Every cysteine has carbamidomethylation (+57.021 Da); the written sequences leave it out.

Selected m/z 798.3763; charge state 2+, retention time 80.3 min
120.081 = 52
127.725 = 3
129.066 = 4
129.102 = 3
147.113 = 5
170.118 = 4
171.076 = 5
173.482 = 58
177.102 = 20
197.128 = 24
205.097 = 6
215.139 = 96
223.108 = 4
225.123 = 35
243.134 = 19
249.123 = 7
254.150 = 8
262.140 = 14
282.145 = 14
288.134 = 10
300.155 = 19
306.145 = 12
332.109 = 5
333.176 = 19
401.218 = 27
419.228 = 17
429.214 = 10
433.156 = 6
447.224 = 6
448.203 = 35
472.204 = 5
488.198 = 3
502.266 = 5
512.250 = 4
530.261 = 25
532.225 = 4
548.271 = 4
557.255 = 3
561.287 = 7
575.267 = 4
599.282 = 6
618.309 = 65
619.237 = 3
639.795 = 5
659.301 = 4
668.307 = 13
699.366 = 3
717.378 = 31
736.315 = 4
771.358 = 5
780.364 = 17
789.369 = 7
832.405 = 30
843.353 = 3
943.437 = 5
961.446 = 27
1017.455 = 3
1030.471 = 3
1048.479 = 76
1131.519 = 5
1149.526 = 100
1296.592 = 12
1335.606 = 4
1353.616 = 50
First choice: EIGFTSEDVGLDADK - very high, 99%
Monoisotopic mass: 1594.7362 Da; Error: +1.1 ppm; Matched intensity: 81%; Protein match: S-adenosylmethionine synthase (METM, A8HYU5); Residues: 78-92; Species: Chlamydomonas reinhardtii; Measured neutral mass: 1594.738 Da
Peak identities:
120.081 = 52 = F immonium
127.725 = 3 = ?
129.066 = 4 = ?
129.102 = 3 = y1-H2O
147.113 = 5 = y1
170.118 = 4 = ?
171.076 = 5 = ?
173.482 = 58 = ?
177.102 = 20 = internal GF-CO
197.128 = 24 = ?
205.097 = 6 = internal GF
215.139 = 96 = a2
223.108 = 4 = ?
225.123 = 35 = b2-H2O
243.134 = 19 = b2
249.123 = 7 = internal FT
254.150 = 8 = ?
262.140 = 14 = y2
282.145 = 14 = b3-H2O
288.134 = 10 = internal GFT-H2O
300.155 = 19 = b3
306.145 = 12 = internal GFT
332.109 = 5 = internal SED
333.176 = 19 = y3
401.218 = 27 = ?
419.228 = 17 = a4
429.214 = 10 = b4-H2O
433.156 = 6 = internal TSED
447.224 = 6 = b4
448.203 = 35 = y4
472.204 = 5 = ?
488.198 = 3 = ?
502.266 = 5 = ?
512.250 = 4 = ?
530.261 = 25 = b5-H2O
532.225 = 4 = ?
548.271 = 4 = b5
557.255 = 3 = ?
561.287 = 7 = y5
575.267 = 4 = y11++
599.282 = 6 = ?
618.309 = 65 = y6
619.237 = 3 = ?
639.795 = 5 = y12-H2O++
659.301 = 4 = ?
668.307 = 13 = y13-H2O++
699.366 = 3 = y7-H2O
717.378 = 31 = y7
736.315 = 4 = ?
771.358 = 5 = ?
780.364 = 17 = ?
789.369 = 7 = parent-H2O++
832.405 = 30 = y8
843.353 = 3 = ?
943.437 = 5 = y9-H2O
961.446 = 27 = y9
1017.455 = 3 = b10-H2O
1030.471 = 3 = y10-H2O
1048.479 = 76 = y10
1131.519 = 5 = y11-H2O
1149.526 = 100 = y11
1296.592 = 12 = y12
1335.606 = 4 = y13-H2O
1353.616 = 50 = y13

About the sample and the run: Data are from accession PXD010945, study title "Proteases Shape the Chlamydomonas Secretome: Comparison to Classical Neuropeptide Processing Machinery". The biological material was derived from Chlamydomonas reinhardtii. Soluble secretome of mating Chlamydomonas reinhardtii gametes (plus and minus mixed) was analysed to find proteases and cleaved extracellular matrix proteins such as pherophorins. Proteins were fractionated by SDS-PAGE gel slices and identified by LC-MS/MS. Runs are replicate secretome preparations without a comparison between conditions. Conditions of this sample: material: soluble secretome of mating gametes; extract: SDS-PAGE gel slice, tryptic digest. The digestion used trypsin. The spectra come from Orbitrap Fusion, and fragmentation was by HCD.